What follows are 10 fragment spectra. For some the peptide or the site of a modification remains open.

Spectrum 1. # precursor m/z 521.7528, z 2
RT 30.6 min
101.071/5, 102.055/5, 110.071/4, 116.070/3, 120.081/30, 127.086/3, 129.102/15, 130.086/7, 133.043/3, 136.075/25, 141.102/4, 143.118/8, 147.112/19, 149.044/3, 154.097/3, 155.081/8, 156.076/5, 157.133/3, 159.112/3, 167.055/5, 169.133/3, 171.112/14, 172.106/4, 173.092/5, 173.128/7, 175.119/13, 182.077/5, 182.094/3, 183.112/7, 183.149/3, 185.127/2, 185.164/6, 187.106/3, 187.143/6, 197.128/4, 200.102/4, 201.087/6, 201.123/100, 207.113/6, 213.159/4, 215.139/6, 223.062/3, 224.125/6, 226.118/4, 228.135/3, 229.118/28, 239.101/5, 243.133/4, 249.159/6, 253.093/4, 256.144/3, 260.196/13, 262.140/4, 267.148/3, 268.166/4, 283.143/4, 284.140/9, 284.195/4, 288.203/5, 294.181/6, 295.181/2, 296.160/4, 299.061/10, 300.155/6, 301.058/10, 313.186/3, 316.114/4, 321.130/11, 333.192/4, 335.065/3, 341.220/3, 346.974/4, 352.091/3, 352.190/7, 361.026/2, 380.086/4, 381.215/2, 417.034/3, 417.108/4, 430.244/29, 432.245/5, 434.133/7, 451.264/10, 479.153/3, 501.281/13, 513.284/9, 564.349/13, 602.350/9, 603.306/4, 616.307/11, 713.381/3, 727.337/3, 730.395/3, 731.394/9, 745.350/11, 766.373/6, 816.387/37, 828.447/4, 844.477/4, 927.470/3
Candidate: C[Trioxidation]NNVLYIR (0.35)
Neutral mass: 1041.491 Da
Marked peaks:
immonium Y	136.075
y4	564.349
y1	175.119
y3	451.264
y2	288.203
b3	380.086
b4	479.153
a3	352.091

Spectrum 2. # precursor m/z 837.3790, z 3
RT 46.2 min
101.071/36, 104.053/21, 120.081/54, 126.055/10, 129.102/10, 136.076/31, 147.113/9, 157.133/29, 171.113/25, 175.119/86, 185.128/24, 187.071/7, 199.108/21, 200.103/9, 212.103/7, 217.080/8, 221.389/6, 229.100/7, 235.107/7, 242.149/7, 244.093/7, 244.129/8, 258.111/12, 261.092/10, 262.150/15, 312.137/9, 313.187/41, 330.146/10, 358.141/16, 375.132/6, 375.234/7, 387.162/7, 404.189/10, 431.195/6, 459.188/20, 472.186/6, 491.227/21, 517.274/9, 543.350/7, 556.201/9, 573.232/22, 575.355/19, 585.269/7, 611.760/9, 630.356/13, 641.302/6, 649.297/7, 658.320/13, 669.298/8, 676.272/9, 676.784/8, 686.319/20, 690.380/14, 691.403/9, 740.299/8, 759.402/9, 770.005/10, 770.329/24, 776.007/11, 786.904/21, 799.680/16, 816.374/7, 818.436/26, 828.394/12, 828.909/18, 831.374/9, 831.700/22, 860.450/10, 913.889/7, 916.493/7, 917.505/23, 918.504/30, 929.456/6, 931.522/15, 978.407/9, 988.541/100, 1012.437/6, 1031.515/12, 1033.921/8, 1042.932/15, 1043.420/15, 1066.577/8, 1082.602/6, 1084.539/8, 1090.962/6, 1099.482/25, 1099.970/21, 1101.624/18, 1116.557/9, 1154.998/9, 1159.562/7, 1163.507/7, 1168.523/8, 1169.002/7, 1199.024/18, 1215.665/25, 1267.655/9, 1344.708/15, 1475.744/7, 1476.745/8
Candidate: IAQLEEELEEEQGNTELINDR, carrying a calcium ion in place of two protons (+37.947 Da) at an undetermined site (0.90)
Neutral mass: 2509.115 Da
Marked peaks:
y1	175.119
b3	313.187
immonium Q	101.071
a2	157.133
y18(2+)	1099.482
b2	185.128
parent-17(3+)	831.700
y20(2+)	1199.024
y20(3+)	799.680
y17(2+)	1042.932
y5	630.356
y9	1031.515
y19(3+)	776.007
y7	860.450
y3	404.189
y19-17(2+)	1154.998
y4	517.274
parent-18(3+)	831.374
y16(2+)	978.407
y6	759.402
y17-18(2+)	1033.921
y3-17	387.162
y15(2+)	913.889
y19(2+)	1163.507
y10	1159.562
y18-17(2+)	1090.962

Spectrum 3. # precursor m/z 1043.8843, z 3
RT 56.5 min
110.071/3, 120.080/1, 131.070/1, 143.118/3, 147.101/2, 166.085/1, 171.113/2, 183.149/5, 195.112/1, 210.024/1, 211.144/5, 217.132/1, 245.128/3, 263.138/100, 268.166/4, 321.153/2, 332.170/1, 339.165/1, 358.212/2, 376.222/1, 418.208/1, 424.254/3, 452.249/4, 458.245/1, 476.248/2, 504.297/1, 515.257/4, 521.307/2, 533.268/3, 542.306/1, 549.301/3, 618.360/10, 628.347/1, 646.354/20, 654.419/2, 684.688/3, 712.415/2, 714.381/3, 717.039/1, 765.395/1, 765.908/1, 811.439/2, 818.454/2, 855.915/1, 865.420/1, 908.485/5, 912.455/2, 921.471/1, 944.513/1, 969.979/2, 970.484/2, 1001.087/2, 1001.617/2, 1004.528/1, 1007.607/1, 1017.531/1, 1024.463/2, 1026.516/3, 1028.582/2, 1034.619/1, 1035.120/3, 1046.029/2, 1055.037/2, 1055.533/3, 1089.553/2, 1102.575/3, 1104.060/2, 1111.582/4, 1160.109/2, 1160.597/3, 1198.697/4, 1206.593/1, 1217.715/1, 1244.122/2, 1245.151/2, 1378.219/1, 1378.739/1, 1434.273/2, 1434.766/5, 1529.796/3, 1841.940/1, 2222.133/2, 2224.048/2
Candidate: AVPIPPHPIYIPPSMMEHTLPPPPSGLPF (0.90)
PTMs: none
Chemical formula: C150H225N33O36S2
Calculated monoisotopic mass: 3128.6231 Da
Cleavages seen: 12 of 28
Neutral mass: 3128.631 Da
Marked peaks:
y2	263.138
y9	908.485
internal-PI	211.144
internal-PI-28	183.149
b20(2+)	1111.582
b3	268.166
b11	1198.697
internal-PPSGL	452.249
y7	714.381
internal-PPPSGL	549.301
a2	143.118
y2-18	245.128
internal-PPPPSG	533.268
b20-18(2+)	1102.575
b19(2+) M+1	1055.533
y28(2+)	1529.796
immonium H	110.071
b21(2+)	1160.109
y8	811.439
b20	2222.133
internal-PPPPS	476.248
b19-18(2+)	1046.029
y3-18	358.212
b7	712.415
b2	171.113
b19(2+)	1055.037
internal-PIPPH	542.306
internal-PPSG	339.165
y1	166.085
y3	376.222
internal-PPH	332.170
immonium F	120.080
internal-PP	195.112

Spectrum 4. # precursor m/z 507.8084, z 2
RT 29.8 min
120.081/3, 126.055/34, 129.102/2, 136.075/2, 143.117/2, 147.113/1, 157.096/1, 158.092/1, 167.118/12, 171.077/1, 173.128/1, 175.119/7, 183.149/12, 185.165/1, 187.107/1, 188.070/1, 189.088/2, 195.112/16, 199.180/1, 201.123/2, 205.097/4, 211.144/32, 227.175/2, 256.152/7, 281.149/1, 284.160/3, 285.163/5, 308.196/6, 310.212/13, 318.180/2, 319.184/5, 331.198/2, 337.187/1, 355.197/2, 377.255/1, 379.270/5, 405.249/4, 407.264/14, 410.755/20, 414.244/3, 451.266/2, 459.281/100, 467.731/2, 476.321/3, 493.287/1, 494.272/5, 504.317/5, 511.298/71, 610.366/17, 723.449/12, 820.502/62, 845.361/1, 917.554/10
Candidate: PPPLVPPAAR (0.99)
PTMs: none
Chemical formula: C48H79N13O11
Calculated monoisotopic mass: 1013.6022 Da
Cleavages seen: 7 of 9
Neutral mass: 1013.602 Da
Marked peaks:
y9(2+)	459.281
y5	511.298
y8	820.502
internal-PL	211.144
y8(2+)	410.755
y6	610.366
b2	195.112
internal-PPLV	407.264
internal-PLV	310.212
internal-PL-28	183.149
a2	167.118
y7	723.449
y9	917.554
y5(2+)	256.152
y1	175.119
internal-PPL	308.196
b5	504.317
y5-17	494.272
b4	405.249
y4	414.244
a5	476.321
a4	377.255
y1-17	158.092
internal-PPAA	337.187

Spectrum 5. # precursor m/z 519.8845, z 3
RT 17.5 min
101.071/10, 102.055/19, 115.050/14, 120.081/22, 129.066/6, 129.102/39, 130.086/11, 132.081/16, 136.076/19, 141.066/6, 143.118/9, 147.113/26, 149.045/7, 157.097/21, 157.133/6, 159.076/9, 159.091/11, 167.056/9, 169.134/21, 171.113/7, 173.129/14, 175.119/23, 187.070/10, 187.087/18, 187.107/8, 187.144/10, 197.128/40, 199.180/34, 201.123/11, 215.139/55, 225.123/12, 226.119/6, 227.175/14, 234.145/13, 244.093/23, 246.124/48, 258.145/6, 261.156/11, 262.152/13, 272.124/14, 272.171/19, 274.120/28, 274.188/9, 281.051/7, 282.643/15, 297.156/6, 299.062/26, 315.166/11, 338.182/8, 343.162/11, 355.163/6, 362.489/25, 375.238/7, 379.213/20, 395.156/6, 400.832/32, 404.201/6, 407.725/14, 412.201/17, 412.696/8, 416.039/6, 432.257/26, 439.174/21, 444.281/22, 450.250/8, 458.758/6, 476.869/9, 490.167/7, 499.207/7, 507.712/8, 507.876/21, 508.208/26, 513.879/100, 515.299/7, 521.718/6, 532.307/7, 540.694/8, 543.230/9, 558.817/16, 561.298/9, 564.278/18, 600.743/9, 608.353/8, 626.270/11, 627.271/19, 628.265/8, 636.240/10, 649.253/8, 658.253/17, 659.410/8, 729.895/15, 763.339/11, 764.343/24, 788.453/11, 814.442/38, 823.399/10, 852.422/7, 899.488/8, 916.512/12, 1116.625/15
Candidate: ELDDATEANEGLSR + a calcium ion in place of two protons (+37.947 Da) (site open) (0.75)
Neutral mass: 1556.632 Da
Marked peaks:
parent-18(3+)	513.879
a2	215.139
y11(3+)	400.832
y4	432.257
y1	175.119
y12(3+)	439.174
a1	102.055
y12(2+)	658.253
y2	262.152
b2-18	225.123
y13(3+)	476.869
y10(2+)	543.230
y11(2+)	600.743
y5	561.298
y9(2+)	507.712
y12-18(2+)	649.253
y3	375.238
internal-GLS	258.145

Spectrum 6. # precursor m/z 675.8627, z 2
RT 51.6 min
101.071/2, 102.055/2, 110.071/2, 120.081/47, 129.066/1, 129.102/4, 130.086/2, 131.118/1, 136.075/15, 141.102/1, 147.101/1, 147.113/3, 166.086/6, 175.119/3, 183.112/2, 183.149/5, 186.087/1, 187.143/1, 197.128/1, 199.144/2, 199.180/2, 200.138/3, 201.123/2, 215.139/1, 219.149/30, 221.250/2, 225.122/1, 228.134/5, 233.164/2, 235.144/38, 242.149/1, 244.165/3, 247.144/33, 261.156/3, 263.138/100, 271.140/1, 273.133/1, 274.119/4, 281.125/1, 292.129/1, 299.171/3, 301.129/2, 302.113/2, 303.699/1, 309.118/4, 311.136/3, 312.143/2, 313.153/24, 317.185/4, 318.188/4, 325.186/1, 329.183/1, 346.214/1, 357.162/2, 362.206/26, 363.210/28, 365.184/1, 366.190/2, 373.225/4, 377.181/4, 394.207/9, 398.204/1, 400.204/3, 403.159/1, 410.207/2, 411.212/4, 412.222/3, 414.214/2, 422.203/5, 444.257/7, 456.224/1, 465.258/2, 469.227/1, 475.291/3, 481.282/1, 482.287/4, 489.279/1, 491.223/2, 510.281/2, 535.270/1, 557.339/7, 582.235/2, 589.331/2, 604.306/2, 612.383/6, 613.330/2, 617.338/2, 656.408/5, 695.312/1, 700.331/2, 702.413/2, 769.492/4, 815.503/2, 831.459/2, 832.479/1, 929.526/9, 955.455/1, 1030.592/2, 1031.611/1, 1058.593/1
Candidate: GD[Dehydrated]GPIC[Carbamidomethyl]LVLAPTR (0.35)
Neutral mass: 1349.711 Da
Marked peaks:
a5	394.207
y8	929.526
y4	444.257
y5	557.339
b5	422.203
y6	656.408
y7	769.492
b4	309.118
y3	373.225
y1	175.119
b6	582.235
y8(2+)	465.258
a4	281.125
b7	695.312

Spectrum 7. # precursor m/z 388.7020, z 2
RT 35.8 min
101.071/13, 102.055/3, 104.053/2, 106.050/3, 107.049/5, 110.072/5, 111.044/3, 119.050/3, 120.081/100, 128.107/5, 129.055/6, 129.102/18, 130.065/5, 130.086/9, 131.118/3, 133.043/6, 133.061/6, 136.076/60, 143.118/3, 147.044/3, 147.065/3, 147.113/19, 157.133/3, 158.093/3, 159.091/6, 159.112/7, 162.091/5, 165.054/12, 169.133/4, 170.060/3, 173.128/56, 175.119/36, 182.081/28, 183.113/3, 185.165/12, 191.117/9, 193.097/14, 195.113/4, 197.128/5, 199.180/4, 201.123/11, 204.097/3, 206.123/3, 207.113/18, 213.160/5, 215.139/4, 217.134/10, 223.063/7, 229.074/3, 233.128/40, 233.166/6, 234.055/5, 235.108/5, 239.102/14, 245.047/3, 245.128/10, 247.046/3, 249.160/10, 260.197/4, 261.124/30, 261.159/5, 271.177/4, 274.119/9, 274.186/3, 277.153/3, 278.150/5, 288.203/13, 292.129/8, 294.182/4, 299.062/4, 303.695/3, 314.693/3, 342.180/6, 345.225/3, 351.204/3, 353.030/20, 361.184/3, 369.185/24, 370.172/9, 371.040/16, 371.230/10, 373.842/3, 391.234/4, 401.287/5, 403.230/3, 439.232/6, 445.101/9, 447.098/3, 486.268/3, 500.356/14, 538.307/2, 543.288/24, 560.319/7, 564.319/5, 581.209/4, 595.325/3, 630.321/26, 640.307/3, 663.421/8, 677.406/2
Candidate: FPPPVGY (0.45)
Neutral mass: 775.389 Da
Marked peaks:
immonium F	120.081
immonium Y	136.076
y1	182.081
y2	239.102
a2	217.134
b2	245.128
b4	439.232
b3	342.180
internal-PPPV	391.234
internal-PPV	294.182
internal-PPVG	351.204
b6	595.325
b5	538.307

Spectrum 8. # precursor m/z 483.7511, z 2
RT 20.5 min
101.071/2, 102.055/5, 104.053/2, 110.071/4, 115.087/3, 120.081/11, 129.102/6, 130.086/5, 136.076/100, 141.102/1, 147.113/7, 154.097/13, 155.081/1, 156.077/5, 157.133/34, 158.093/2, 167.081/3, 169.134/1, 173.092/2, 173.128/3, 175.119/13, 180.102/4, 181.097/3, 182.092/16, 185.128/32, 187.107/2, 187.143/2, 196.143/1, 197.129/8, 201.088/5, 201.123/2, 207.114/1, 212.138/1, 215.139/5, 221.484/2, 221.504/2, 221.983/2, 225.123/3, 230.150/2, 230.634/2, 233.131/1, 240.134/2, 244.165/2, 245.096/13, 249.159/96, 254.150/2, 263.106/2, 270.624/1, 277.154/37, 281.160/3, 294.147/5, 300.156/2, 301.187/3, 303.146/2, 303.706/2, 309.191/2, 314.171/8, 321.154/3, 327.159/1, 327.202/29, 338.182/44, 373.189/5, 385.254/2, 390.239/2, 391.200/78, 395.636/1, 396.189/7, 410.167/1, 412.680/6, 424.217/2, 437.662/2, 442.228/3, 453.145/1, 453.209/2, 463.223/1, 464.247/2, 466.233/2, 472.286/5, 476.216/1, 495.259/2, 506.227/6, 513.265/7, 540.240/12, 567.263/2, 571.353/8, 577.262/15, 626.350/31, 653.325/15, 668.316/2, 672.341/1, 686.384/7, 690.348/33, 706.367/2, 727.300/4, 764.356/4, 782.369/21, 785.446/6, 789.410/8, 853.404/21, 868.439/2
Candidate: LYLADPM[Oxidation]K (0.75) / LAELSDYR (0.10)
Neutral mass: 965.488 Da
Marked peaks for the leading candidate:
immonium Y	136.076
a2	249.159
y3	391.200
b2	277.154
internal-LA-28	157.133
y6	690.348
internal-LA	185.128
y6-64	626.350
y3-64	327.202
y7	853.404
y5	577.262
internal-PM[Oxidation]	245.096
y7-64	789.410
y1	147.113
y5-64	513.265
y4	506.227
y1-18	129.102
y3-18	373.189
y1-17	130.086
y2	294.147
y4-64	442.228
b3	390.239
internal-LAD	300.156
y2-64	230.150
immonium M	104.053
y6-18	672.341

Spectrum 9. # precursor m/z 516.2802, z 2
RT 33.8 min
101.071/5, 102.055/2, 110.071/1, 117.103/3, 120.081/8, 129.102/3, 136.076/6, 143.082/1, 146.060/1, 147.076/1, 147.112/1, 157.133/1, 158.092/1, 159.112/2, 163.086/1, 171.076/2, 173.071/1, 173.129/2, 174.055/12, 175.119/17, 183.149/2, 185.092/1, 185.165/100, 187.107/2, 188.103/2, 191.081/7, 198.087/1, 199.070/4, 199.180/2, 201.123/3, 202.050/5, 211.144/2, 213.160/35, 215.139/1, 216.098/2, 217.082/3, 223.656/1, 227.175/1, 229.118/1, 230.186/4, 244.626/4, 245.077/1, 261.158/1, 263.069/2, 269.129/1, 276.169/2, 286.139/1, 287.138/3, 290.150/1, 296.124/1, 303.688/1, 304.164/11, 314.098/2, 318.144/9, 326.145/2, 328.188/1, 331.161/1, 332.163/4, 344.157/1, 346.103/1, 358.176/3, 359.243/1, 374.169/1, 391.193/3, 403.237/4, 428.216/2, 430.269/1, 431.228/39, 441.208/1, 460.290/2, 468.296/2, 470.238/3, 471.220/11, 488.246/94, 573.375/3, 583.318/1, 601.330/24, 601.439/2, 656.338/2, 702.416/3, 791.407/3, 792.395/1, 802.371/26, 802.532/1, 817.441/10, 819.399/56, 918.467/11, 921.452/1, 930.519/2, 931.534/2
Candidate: LVW[Dioxidation]IPSER (0.90)
PTMs: dioxidation on W3
Chemical formula: C47H74N12O14
Calculated monoisotopic mass: 1030.5447 Da
Cleavages seen: 7 of 7
Neutral mass: 1030.546 Da
Marked peaks:
a2	185.165
y4	488.246
y6	819.399
b3	431.228
b2	213.160
y6-17	802.371
y5	601.330
y1	175.119
y7	918.467
y4-17	471.220
y2	304.164
internal-VW[Dioxidation]	318.144
y4(2+)	244.626
internal-SE-18	199.070
internal-W[Dioxidation]I	332.163
a3	403.237
y3	391.193
internal-SE	217.082
y2-17	287.138
y4-18	470.238
internal-IP	211.144
immonium E	102.055
internal-IP-28	183.149
internal-PS	185.092
internal-VW[Dioxidation]-28	290.150
y5-18	583.318
y3-17	374.169
y1-17	158.092

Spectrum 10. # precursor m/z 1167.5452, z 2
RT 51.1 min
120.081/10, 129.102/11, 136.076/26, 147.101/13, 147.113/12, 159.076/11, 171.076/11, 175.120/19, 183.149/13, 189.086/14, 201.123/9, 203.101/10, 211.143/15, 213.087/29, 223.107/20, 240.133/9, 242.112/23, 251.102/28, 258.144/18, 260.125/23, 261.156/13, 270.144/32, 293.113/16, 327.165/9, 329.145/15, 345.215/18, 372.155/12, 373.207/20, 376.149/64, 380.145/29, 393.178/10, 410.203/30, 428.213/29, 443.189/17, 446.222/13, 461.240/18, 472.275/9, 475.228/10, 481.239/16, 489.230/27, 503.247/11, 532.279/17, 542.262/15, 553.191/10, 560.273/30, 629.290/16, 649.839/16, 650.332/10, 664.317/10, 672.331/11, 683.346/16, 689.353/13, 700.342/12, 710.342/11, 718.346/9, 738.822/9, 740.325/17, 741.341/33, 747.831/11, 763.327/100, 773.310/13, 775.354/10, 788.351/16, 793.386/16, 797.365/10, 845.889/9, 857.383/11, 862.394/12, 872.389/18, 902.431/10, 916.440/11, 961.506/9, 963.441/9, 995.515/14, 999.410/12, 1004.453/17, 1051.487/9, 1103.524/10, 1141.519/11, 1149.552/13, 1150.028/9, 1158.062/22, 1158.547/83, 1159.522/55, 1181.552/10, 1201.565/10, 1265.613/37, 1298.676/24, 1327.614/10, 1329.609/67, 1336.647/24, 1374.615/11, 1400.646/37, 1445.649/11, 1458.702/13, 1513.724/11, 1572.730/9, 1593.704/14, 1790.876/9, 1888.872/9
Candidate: STVGTPDYIAPEVFM[Oxidation]QTGYNK (0.99)
PTMs: oxidation on M15
Chemical formula: C104H156N24O35S
Calculated monoisotopic mass: 2333.0886 Da
Cleavages seen: 12 of 20
Neutral mass: 2333.076 Da
Marked peaks:
parent-18(2+)	1158.547
y11	1329.609
internal-PDY	376.149
y12	1400.646
y11-64	1265.613
b3-18	270.144
internal-PDYIA	560.273
b5-18	428.213
internal-PDYI	489.230
immonium Y	136.076
y12-64	1336.647
internal-TVG	258.144
y8	1004.453
y4	481.239
y7-64	793.386
b2	189.086
y2	261.156
b5	446.222
y1	147.113
b9-18	916.440
y1-18	129.102
y6	710.342
b2-18	171.076
y7	857.383
y13	1513.724
immonium F	120.081
y9	1103.524
internal-TVG-18	240.133
b4-18	327.165
y16	1888.872

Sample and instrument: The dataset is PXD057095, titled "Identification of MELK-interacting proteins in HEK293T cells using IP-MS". Species: Homo sapiens. Protease: trypsin. Instrument = Q Exactive HF; fragmentation = HCD.